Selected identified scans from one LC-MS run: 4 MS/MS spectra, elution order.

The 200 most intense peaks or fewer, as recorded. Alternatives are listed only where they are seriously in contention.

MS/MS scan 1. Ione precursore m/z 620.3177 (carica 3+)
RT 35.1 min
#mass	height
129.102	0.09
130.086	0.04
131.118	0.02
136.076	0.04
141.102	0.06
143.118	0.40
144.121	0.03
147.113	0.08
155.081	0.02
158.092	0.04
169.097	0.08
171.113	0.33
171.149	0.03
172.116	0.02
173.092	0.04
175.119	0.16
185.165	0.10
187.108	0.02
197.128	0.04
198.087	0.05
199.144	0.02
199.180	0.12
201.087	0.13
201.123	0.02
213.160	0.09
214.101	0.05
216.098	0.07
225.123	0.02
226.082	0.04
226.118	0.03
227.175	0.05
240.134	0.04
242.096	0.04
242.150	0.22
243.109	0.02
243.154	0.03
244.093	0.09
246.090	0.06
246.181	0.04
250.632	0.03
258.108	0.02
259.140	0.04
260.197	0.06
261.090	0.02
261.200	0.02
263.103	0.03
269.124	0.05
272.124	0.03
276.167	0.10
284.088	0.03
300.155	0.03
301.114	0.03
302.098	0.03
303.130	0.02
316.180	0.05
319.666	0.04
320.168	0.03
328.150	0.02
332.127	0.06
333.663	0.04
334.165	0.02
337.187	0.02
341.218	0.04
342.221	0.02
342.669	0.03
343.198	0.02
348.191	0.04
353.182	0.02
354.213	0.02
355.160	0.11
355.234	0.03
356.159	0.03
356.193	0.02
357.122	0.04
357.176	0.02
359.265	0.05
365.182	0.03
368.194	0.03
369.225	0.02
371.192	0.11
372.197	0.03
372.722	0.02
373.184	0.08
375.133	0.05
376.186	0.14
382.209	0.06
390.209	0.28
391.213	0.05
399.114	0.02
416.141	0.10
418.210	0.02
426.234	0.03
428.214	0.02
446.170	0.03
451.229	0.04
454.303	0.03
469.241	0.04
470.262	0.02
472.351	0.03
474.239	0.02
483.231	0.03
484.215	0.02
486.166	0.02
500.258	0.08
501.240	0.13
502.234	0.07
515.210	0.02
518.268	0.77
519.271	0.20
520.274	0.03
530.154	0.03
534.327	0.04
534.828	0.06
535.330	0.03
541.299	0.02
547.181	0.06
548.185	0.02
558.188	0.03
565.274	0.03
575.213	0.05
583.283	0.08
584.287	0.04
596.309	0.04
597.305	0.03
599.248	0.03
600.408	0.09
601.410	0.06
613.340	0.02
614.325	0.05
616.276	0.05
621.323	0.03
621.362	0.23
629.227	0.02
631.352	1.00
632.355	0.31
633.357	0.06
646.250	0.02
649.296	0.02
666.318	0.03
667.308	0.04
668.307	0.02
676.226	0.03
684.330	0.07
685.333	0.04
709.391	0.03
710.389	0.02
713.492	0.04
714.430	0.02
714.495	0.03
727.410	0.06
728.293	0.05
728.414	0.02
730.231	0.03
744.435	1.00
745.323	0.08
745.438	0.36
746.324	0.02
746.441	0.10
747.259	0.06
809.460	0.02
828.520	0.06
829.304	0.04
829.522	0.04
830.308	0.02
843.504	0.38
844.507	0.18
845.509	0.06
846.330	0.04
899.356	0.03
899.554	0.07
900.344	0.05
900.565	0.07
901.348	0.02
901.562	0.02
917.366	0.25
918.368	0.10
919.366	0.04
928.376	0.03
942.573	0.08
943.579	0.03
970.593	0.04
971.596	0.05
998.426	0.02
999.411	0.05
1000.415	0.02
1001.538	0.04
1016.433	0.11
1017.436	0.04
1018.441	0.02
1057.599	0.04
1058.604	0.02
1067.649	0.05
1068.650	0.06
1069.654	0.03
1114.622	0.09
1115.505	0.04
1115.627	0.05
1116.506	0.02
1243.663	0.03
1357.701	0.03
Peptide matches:
1. AVAEMNEGDVVLLQNTR [99%]
Fragment assignments:
m/z 175.119: y1
m/z 276.167: y2
m/z 390.209: y3
m/z 518.268: y4
m/z 631.352: y5
m/z 316.180: y5++
m/z 744.435: y6
m/z 372.722: y6++
m/z 843.504: y7
m/z 942.573: y8
m/z 1057.599: y9
m/z 1114.622: y10
m/z 1243.663: y11
m/z 1357.701: y12
m/z 171.113: b2
m/z 242.150: b3
m/z 371.192: b4
m/z 502.234: b5
m/z 616.276: b6
m/z 745.323: b7
m/z 917.366: b9
m/z 1016.433: b10
m/z 1115.505: b11
m/z 158.092: y1-NH3
m/z 259.140: y2-NH3
m/z 372.197: y3-H2O
m/z 373.184: y3-NH3
m/z 500.258: y4-H2O
m/z 501.240: y4-NH3
m/z 250.632: y4-H2O++
m/z 613.340: y5-H2O
m/z 614.325: y5-NH3
m/z 727.410: y6-NH3
m/z 353.182: b4-H2O
m/z 599.248: b6-NH3
m/z 728.293: b7-NH3
m/z 899.356: b9-H2O
m/z 900.344: b9-NH3
m/z 998.426: b10-H2O
m/z 999.411: b10-NH3
m/z 143.118: a2
m/z 343.198: a4
m/z 474.239: a5
m/z 171.149: internal VV-CO
m/z 173.092: internal AE-CO
m/z 185.165: internal VL-CO
m/z 198.087: internal NT-H2O
m/z 199.144: internal VV
m/z 199.180: internal LL-CO
m/z 201.087: internal AE
m/z 213.160: internal VL
m/z 216.098: internal NT
m/z 226.082: internal NE-H2O
m/z 227.175: internal LL
m/z 243.109: internal QN
m/z 244.093: internal NE
m/z 246.090: internal MN
m/z 261.090: internal EM
m/z 272.124: internal GDV
m/z 284.088: internal EGD-H2O
m/z 300.155: internal VAE
m/z 301.114: internal NEG
m/z 302.098: internal EGD
m/z 332.127: internal AEM
m/z 355.234: internal LLQ
m/z 356.193: internal LQN
m/z 357.122: internal EMN-H2O
m/z 375.133: internal EMN
m/z 416.141: internal NEGD
m/z 446.170: internal AEMN
m/z 454.303: internal VLLQ
m/z 144.121: a2 isotope
m/z 172.116: b2 isotope
m/z 243.154: b3 isotope
m/z 391.213: y3 isotope
m/z 519.271: y4 isotope
m/z 520.274: y4 2nd isotope
m/z 632.355: y5 isotope
m/z 633.357: y5 2nd isotope
m/z 728.414: y6-NH3 isotope
m/z 745.438: y6 isotope
m/z 746.324: b7 isotope
m/z 746.441: y6 2nd isotope
m/z 844.507: y7 isotope
m/z 845.509: y7 2nd isotope
m/z 901.348: b9-NH3 isotope
m/z 918.368: b9 isotope
m/z 919.366: b9 2nd isotope
m/z 943.579: y8 isotope
m/z 1000.415: b10-NH3 isotope
m/z 1017.436: b10 isotope
m/z 1018.441: b10 2nd isotope
m/z 1058.604: y9 isotope
m/z 1115.627: y10 isotope
m/z 1116.506: b11 isotope

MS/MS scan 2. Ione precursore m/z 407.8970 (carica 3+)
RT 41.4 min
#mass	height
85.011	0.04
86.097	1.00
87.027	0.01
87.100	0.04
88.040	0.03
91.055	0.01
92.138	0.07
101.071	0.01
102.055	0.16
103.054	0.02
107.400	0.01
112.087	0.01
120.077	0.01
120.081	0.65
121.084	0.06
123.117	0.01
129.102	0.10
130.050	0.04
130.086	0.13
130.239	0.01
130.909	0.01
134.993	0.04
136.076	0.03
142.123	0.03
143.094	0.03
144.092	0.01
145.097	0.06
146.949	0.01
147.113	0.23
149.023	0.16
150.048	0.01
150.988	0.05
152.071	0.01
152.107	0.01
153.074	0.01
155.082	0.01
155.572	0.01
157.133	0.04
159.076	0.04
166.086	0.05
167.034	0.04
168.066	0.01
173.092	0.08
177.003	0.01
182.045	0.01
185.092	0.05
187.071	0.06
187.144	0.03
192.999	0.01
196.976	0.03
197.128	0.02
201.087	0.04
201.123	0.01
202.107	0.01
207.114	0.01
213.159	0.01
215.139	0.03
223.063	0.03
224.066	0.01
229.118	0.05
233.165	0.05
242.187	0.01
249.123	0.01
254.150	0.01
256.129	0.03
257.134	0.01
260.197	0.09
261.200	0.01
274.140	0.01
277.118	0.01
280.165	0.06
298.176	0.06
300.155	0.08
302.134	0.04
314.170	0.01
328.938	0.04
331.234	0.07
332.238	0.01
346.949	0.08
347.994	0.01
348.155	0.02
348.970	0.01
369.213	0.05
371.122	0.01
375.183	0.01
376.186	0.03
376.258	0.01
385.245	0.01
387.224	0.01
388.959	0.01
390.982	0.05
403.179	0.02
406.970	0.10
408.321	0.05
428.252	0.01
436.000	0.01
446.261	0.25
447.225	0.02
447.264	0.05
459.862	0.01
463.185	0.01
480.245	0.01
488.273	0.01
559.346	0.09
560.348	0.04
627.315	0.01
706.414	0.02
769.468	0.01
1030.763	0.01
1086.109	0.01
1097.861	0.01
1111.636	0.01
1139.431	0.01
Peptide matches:
1. LTTAEFIDAIK [99%]
Fragment assignments:
m/z 147.113: y1
m/z 260.197: y2
m/z 331.234: y3
m/z 446.261: y4
m/z 559.346: y5
m/z 706.414: y6
m/z 215.139: b2
m/z 387.224: b4
m/z 129.102: y1-H2O
m/z 130.086: y1-NH3
m/z 242.187: y2-H2O
m/z 428.252: y4-H2O
m/z 197.128: b2-H2O
m/z 298.176: b3-H2O
m/z 369.213: b4-H2O
m/z 187.144: a2
m/z 145.097: internal TA-CO
m/z 155.082: internal TA-H2O
m/z 159.076: internal DA-CO
m/z 173.092: internal TA
m/z 187.071: internal DA
m/z 201.087: internal AE
m/z 201.123: internal ID-CO
m/z 229.118: internal ID
m/z 249.123: internal EF-CO
m/z 256.129: internal TTA-H2O
m/z 274.140: internal TTA
m/z 277.118: internal EF
m/z 300.155: internal IDA
m/z 302.134: internal TAE
m/z 348.155: internal AEF
m/z 376.186: internal FID
m/z 403.179: internal TTAE
m/z 447.225: internal FIDA
m/z 86.097: imm(L/I)
m/z 88.040: imm(D)
m/z 102.055: imm(E)
m/z 120.081: imm(F)
m/z 87.100: imm(L/I) isotope
m/z 121.084: imm(F) isotope
m/z 257.134: internal TTA-H2O isotope
m/z 261.200: y2 isotope
m/z 332.238: y3 isotope
m/z 447.264: y4 isotope
m/z 560.348: y5 isotope

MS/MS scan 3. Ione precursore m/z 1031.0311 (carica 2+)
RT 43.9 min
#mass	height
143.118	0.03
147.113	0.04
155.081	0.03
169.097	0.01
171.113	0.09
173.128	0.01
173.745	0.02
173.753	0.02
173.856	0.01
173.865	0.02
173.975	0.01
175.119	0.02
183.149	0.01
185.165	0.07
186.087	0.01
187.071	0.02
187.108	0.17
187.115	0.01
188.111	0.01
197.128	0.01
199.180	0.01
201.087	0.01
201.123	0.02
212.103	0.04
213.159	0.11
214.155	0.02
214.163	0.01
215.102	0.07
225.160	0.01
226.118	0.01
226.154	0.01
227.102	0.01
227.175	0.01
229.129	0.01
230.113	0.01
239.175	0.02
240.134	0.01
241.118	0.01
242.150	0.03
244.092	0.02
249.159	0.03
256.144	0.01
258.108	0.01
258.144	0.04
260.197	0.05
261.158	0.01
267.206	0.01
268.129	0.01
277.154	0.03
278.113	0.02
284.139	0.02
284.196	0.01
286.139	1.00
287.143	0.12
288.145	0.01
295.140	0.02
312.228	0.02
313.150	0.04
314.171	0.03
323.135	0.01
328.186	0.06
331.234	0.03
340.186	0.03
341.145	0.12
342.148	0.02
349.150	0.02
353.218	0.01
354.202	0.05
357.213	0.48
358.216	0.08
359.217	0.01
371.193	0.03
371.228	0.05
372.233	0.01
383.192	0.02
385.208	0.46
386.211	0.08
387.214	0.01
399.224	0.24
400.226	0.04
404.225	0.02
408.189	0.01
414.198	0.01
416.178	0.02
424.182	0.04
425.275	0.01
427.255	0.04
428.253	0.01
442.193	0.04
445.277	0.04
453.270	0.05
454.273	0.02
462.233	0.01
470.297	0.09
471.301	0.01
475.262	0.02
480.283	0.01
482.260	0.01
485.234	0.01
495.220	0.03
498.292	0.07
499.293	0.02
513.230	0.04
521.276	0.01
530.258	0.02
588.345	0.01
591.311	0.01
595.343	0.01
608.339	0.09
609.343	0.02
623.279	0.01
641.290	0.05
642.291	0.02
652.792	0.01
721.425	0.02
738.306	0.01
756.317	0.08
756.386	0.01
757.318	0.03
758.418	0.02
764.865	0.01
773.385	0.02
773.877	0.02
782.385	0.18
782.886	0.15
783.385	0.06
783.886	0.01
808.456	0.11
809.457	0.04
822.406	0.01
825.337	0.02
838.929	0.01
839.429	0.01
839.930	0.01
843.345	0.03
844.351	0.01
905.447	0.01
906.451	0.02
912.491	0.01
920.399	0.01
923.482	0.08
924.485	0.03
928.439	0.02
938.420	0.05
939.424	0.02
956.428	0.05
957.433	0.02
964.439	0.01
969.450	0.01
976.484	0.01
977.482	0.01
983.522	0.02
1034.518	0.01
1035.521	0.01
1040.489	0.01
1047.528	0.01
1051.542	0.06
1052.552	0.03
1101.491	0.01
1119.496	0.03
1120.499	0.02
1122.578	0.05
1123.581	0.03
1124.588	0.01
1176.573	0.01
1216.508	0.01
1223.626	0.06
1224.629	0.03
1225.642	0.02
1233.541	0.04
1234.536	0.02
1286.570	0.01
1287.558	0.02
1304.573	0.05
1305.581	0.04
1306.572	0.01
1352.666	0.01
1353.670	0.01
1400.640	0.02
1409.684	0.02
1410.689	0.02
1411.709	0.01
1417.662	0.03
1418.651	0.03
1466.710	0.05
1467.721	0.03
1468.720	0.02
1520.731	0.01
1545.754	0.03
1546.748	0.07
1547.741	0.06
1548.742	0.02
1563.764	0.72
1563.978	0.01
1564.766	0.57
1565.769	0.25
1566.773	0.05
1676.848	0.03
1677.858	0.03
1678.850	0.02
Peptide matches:
1. VADVIPGGETAQDSIYNALK [99%]
Fragment assignments:
m/z 147.113: y1
m/z 260.197: y2
m/z 331.234: y3
m/z 445.277: y4
m/z 608.339: y5
m/z 721.425: y6
m/z 808.456: y7
m/z 923.482: y8
m/z 1051.542: y9
m/z 1122.578: y10
m/z 1223.626: y11
m/z 1352.666: y12
m/z 1409.684: y13
m/z 1466.710: y14
m/z 1563.764: y15
m/z 782.385: y15++
m/z 1676.848: y16
m/z 838.929: y16++
m/z 171.113: b2
m/z 286.139: b3
m/z 385.208: b4
m/z 498.292: b5
m/z 595.343: b6
m/z 428.253: y4-NH3
m/z 591.311: y5-NH3
m/z 906.451: y8-NH3
m/z 1034.518: y9-NH3
m/z 1545.754: y15-H2O
m/z 1546.748: y15-NH3
m/z 773.385: y15-H2O++
m/z 773.877: y15-NH3++
m/z 268.129: b3-H2O
m/z 480.283: b5-H2O
m/z 143.118: a2
m/z 258.144: a3
m/z 357.213: a4
m/z 470.297: a5
m/z 155.081: internal PG
m/z 173.128: internal SI-CO
m/z 185.165: internal VI-CO
m/z 186.087: internal NA
m/z 187.071: internal AD
m/z 187.108: internal DV-CO
m/z 201.123: internal SI
m/z 212.103: internal PGG
m/z 213.159: internal VI
m/z 215.102: internal DV
m/z 244.092: internal QD
m/z 249.159: internal IY-CO
m/z 277.154: internal IY
m/z 278.113: internal YN
m/z 328.186: internal DVI
m/z 341.145: internal PGGE
m/z 349.150: internal YNA
m/z 399.224: internal ADVI
m/z 416.178: internal TAQD
m/z 442.193: internal PGGET
m/z 462.233: internal IYNA
m/z 513.230: internal PGGETA
m/z 188.111: internal DV-CO isotope
m/z 214.163: internal VI isotope
m/z 287.143: b3 isotope
m/z 288.145: b3 2nd isotope
m/z 342.148: internal PGGE isotope
m/z 358.216: a4 isotope
m/z 359.217: a4 2nd isotope
m/z 386.211: b4 isotope
m/z 387.214: b4 2nd isotope
m/z 400.226: internal ADVI isotope
m/z 471.301: a5 isotope
m/z 499.293: b5 isotope
m/z 609.343: y5 isotope
m/z 782.886: y15++ isotope
m/z 783.385: y15++ 2nd isotope
m/z 783.886: y15++ 3rd isotope
m/z 809.457: y7 isotope
m/z 839.429: y16++ isotope
m/z 839.930: y16++ 2nd isotope
m/z 924.485: y8 isotope
m/z 1035.521: y9-NH3 isotope
m/z 1052.552: y9 isotope
m/z 1123.581: y10 isotope
m/z 1124.588: y10 2nd isotope
m/z 1224.629: y11 isotope
m/z 1225.642: y11 2nd isotope
m/z 1353.670: y12 isotope
m/z 1410.689: y13 isotope
m/z 1467.721: y14 isotope
m/z 1468.720: y14 2nd isotope
m/z 1547.741: y15-NH3 isotope
m/z 1548.742: y15-NH3 2nd isotope
m/z 1564.766: y15 isotope
m/z 1565.769: y15 2nd isotope
m/z 1566.773: y15 3rd isotope
m/z 1677.858: y16 isotope
m/z 1678.850: y16 2nd isotope

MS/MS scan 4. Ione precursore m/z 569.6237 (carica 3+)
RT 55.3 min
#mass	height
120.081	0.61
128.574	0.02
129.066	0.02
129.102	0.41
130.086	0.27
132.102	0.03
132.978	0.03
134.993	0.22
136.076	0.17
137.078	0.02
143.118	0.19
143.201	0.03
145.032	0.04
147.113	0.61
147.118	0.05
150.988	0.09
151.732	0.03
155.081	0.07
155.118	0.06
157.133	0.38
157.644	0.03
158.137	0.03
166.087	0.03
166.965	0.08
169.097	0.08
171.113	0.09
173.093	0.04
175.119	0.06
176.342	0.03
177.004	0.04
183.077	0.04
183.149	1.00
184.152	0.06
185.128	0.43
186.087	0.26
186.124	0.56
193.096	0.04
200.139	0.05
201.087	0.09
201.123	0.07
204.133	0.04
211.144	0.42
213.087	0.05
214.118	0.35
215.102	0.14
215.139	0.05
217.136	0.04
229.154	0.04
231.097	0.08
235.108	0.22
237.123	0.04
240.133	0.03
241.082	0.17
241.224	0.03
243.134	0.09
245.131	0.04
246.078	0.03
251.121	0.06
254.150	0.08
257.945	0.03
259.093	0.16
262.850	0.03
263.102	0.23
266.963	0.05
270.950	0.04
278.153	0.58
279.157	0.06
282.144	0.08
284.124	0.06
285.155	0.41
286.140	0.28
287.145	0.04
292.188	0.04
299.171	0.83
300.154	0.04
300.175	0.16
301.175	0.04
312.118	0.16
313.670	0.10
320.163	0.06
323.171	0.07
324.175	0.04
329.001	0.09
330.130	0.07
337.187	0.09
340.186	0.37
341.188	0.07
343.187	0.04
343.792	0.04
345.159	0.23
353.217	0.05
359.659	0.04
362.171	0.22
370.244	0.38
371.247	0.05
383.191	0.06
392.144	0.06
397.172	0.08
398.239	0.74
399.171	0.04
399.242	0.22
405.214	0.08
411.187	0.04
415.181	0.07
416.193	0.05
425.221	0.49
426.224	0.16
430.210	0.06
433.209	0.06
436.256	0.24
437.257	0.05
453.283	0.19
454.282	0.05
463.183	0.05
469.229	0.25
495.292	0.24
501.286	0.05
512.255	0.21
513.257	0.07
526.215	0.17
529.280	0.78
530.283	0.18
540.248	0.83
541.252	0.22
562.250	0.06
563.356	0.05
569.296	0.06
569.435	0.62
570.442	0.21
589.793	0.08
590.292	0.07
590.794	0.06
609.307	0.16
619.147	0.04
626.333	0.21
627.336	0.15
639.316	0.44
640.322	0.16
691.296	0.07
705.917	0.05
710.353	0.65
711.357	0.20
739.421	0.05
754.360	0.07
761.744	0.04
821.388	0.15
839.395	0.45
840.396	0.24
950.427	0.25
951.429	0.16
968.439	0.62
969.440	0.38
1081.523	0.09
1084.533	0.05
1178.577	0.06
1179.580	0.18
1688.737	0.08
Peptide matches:
1. LANVMPIEEAVDFMK [99%]
Fragment assignments:
m/z 147.113: y1
m/z 278.153: y2
m/z 425.221: y3
m/z 540.248: y4
m/z 639.316: y5
m/z 320.163: y5++
m/z 710.353: y6
m/z 839.395: y7
m/z 968.439: y8
m/z 1081.523: y9
m/z 1178.577: y10
m/z 589.793: y10++
m/z 185.128: b2
m/z 299.171: b3
m/z 398.239: b4
m/z 529.280: b5
m/z 626.333: b6
m/z 739.421: b7
m/z 129.102: y1-H2O
m/z 130.086: y1-NH3
m/z 821.388: y7-H2O
m/z 950.427: y8-H2O
m/z 282.144: b3-NH3
m/z 512.255: b5-NH3
m/z 609.307: b6-NH3
m/z 157.133: a2
m/z 370.244: a4
m/z 501.286: a5
m/z 143.118: internal AV-CO
m/z 171.113: internal AV
m/z 173.093: internal EA-CO
m/z 183.077: internal EA-H2O
m/z 183.149: internal PI-CO
m/z 186.087: internal AN
m/z 186.124: internal NV-CO
m/z 201.087: internal EA
m/z 211.144: internal PI
m/z 214.118: internal NV
m/z 215.102: internal VD
m/z 215.139: internal IE-CO
m/z 231.097: internal EE-CO
m/z 235.108: internal DF-CO
m/z 241.082: internal EE-H2O
m/z 243.134: internal IE
m/z 259.093: internal EE
m/z 263.102: internal DF
m/z 285.155: internal ANV
m/z 286.140: internal AVD
m/z 300.154: internal EAV
m/z 312.118: internal EEA-H2O
m/z 330.130: internal EEA
m/z 340.186: internal PIE
m/z 345.159: internal NVM
m/z 362.171: internal VDF
m/z 415.181: internal EAVD
m/z 416.193: internal ANVM
m/z 433.209: internal AVDF
m/z 469.229: internal PIEE
m/z 120.081: imm(F)
m/z 158.137: a2 isotope
m/z 184.152: internal PI-CO isotope
m/z 279.157: y2 isotope
m/z 287.145: internal AVD isotope
m/z 300.175: b3 isotope
m/z 301.175: b3 2nd isotope
m/z 341.188: internal PIE isotope
m/z 371.247: a4 isotope
m/z 399.242: b4 isotope
m/z 426.224: y3 isotope
m/z 513.257: b5-NH3 isotope
m/z 530.283: b5 isotope
m/z 541.252: y4 isotope
m/z 590.292: y10++ isotope
m/z 590.794: y10++ 2nd isotope
m/z 627.336: b6 isotope
m/z 640.322: y5 isotope
m/z 711.357: y6 isotope
m/z 840.396: y7 isotope
m/z 951.429: y8-H2O isotope
m/z 969.440: y8 isotope

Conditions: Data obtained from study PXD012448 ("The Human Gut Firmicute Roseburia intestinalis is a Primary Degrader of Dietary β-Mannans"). Organism: Roseburia intestinalis L1-82. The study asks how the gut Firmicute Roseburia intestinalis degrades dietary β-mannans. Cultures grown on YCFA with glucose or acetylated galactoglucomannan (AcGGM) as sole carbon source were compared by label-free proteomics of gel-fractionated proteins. Experimental condition: strain: L1-82; genome: PRJNA30005; medium: YCFA with 0.5% acetylated galactoglucomannan; time: mid-exponential phase. Peptides were produced with trypsin as the protease. Instrument = Q Exactive; fragmentation = HCD.